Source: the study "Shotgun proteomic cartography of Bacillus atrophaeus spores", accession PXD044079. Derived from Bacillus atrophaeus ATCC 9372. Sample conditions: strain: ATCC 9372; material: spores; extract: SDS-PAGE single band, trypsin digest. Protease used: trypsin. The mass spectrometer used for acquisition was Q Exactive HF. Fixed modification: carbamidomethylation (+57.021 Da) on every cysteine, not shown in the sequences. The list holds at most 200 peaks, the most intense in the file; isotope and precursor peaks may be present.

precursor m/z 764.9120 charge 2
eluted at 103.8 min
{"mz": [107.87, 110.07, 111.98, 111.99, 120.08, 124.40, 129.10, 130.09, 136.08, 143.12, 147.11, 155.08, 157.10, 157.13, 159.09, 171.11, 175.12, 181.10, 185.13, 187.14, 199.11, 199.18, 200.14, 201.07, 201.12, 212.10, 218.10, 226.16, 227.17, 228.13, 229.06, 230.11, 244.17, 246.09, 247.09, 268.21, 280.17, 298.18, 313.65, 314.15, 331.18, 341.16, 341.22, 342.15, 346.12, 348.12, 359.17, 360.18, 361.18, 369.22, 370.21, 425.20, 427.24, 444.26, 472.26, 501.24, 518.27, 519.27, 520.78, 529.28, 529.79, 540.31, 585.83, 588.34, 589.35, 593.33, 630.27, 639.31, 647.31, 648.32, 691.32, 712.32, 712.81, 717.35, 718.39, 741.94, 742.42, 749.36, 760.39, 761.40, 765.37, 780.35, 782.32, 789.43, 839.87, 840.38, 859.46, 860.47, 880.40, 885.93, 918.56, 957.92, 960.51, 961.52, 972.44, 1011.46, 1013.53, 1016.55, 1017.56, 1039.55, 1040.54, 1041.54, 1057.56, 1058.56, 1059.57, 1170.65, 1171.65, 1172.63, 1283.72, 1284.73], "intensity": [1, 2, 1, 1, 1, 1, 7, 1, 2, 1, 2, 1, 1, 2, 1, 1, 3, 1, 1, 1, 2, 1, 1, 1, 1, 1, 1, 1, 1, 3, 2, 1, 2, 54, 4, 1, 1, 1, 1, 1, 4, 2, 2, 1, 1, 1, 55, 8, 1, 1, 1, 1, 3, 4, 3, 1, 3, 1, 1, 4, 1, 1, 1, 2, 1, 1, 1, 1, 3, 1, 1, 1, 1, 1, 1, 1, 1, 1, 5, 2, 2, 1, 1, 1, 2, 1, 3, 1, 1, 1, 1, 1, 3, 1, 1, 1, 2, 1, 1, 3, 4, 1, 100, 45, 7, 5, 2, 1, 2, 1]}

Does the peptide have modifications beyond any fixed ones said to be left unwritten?
None to report.

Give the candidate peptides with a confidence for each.
MNLIPTVIEQTNR
Certainty: secure, 99%

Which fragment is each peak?
* 1057.56 = y(9)
* 359.17 = b(3)
* 246.09 = b(2)
* 1058.56 = y(9) iso1
* 360.18 = b(3) iso1
* 1059.57 = y(9) iso2
* 760.39 = y(6)
* 1170.65 = y(10)
* 529.28 = y(9)++
* 247.09 = b(2) iso1
* 331.18 = a(3)
* 1040.54 = y(9)-NH3
* 444.26 = a(4)
* 518.27 = y(4)
* 1039.55 = y(9)-H2O
* 647.31 = y(5)
* 472.26 = b(4)
* 228.13 = internal NL
* 960.51 = y(8)
* 859.46 = y(7)
* 175.12 = y(1)
* 341.22 = internal NLI
* 1171.65 = y(10) iso1
* 761.40 = y(6) iso1
* 229.06 = b(2)-NH3
* 341.16 = b(3)-H2O
* 199.11 = internal PT
* 1283.72 = y(11)
* 199.18 = internal LI-CO
* 1284.73 = y(11) iso1
* 298.18 = internal PTV
* 181.10 = internal PT-H2O
* 529.79 = y(9)++ iso1
* 200.14 = internal NL-CO
* 860.47 = y(7) iso1
* 218.10 = a(2)
* 1041.54 = y(9)-NH3 iso1
* 361.18 = b(3) iso2
* 648.32 = y(5) iso1
* 201.12 = internal TV
* 585.83 = y(10)++
* 961.52 = y(8) iso1
* 227.17 = internal LI
* 280.17 = internal PTV-H2O
* 342.15 = b(3)-NH3
* 501.24 = y(4)-NH3
* 171.11 = internal PT-CO
* 230.11 = internal QT
* 212.10 = internal QT-H2O
* 519.27 = y(4) iso1

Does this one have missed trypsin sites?
There are none.

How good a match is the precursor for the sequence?
The error is +1.0 ppm, given a calculated m/z of 764.9112.